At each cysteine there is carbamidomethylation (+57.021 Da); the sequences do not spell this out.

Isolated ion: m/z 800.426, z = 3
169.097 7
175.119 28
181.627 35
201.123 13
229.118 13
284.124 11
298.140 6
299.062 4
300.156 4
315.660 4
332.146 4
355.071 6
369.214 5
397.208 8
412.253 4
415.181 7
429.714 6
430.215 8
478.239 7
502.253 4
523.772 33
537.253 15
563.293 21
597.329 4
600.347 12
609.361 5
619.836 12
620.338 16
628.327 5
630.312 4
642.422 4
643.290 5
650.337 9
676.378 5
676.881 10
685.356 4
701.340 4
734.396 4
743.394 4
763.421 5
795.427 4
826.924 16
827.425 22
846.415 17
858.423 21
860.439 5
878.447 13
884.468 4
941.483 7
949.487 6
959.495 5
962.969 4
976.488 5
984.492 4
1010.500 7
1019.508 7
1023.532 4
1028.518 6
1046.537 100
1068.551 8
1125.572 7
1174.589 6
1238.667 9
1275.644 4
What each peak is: 175.119 y1, 600.347 y6, 846.415 y8, 959.495 y9, 1046.537 y10, 523.772 y10²⁺, 1174.589 y11, 1275.644 y12, 229.118 b2, 628.327 b7, 685.356 b8, 941.483 y9-H2O, 1028.518 y10-H2O, 298.140 b3-H2O, 201.123 a2, 369.214 int(PASL)
Call: DLSAAGIGLLAAATQSLS(fo)MPASLGR
Estimated confidence: 0.35
Runners-up: none

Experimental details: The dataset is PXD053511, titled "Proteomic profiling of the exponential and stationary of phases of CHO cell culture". The material is from Cricetulus griseus. Recorded for this sample: strain: CHO-K1GS (non-antibody producing); material: cell pellet; medium: CD FortiCHO with 4 mM L-glutamine; treatment: cycloheximide before harvest; dose: 100 µg/ml for 5 min; time: 96 h (exponential phase). Digestion enzyme: trypsin. Recorded with HCD fragmentation (instrument: Orbitrap Eclipse).